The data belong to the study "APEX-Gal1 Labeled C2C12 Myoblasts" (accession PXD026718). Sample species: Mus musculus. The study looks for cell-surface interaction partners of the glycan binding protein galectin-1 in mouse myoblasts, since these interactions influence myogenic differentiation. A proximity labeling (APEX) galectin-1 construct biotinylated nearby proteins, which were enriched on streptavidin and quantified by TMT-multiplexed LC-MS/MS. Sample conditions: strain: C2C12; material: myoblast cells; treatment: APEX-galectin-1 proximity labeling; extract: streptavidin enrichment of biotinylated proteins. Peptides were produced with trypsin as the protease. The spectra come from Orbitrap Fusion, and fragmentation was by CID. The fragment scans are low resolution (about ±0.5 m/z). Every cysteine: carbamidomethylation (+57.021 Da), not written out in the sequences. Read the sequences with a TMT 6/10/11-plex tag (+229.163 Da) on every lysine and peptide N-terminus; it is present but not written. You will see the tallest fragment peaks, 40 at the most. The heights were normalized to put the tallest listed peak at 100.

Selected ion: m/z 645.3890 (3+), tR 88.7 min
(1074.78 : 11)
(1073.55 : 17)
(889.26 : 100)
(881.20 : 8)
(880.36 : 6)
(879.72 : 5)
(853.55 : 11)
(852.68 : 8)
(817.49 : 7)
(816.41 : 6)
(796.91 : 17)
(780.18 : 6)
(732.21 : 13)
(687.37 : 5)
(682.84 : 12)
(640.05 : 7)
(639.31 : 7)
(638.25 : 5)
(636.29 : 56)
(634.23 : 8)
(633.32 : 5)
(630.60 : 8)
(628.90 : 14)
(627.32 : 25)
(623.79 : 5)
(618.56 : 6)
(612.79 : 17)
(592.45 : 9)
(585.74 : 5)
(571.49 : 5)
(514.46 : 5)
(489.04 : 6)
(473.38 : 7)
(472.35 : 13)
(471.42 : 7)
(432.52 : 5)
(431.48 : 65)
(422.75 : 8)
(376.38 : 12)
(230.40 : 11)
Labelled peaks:
  376.38 y1 +K
  431.48 y3(2+) +QK
  489.04 y4(2+) +D
  682.84 y8(2+)
  732.21 y9(2+) +V
  796.91 y10(2+) +E
  472.35 b2 +LE
  571.49 b3 +V
  1073.55 b8
  780.18 b10(2+) +QK
  853.55 b6-H2O
  592.45 b9-H2O(2+)
ID: LEVSVNSDQKK
Estimated probability: 0.99
Molecular formula: C76[13C]12H151N18[15N]3O26
Monoisotopic mass: 1933.1453 Da
Protein's organism: Mus musculus
Order taken from the database: S4-S7, Q9-K10